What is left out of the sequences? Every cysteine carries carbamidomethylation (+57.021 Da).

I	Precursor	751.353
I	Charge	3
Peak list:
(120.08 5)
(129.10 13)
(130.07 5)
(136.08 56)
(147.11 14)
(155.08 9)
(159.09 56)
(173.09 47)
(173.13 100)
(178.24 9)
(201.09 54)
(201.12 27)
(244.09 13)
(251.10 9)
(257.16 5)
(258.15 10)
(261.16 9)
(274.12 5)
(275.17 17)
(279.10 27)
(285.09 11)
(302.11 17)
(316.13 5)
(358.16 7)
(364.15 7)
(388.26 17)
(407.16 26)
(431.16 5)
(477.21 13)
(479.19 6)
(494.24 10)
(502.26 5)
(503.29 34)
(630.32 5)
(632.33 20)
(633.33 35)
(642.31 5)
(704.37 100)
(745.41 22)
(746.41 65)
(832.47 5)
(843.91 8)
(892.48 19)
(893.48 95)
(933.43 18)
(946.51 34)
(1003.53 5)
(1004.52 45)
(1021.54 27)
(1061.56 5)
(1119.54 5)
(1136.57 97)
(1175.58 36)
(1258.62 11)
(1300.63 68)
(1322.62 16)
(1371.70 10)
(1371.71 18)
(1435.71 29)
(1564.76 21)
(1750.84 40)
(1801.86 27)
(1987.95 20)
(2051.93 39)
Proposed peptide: TVWDWELM(ox)NDNKPIW(diox)TR [highly likely]
Mods: oxidation on M8 and dioxidation on W15 | Share of listed intensity explained: 37% | Bond coverage: 11 of 16 | Order taken from the database: T1-V2, N9-D10, P13-I14, W15-R17
Fragment annotation: 704.37 y5, 173.13 a2, 159.09 imm W, 1750.84 y13, 2051.93 y15, 1175.58 y9, 946.51 y7, 1435.71 y11, 1801.86 y14-CH4SO, 201.12 b2, 1564.76 y12, 933.43 y14++, 1322.62 y10, 477.21 y3-NH3, 1258.62 y10-CH4SO, 494.24 y3, 1371.70 y11-CH4SO, 431.16 internal DWE, 832.47 y6

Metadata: Species in the dataset: Spodoptera frugiperda and Trichoplusia ni. Sample details: strain: High Five; material: cells; extract: tryptic peptides, high pH reversed-phase prefractionated; method: MaxQuant Andromeda peak list, HCD FTMS. Cleavage enzyme: trypsin. The peak lists were processed by MaxQuant, which moves fragments of known charge to their 1+ m/z.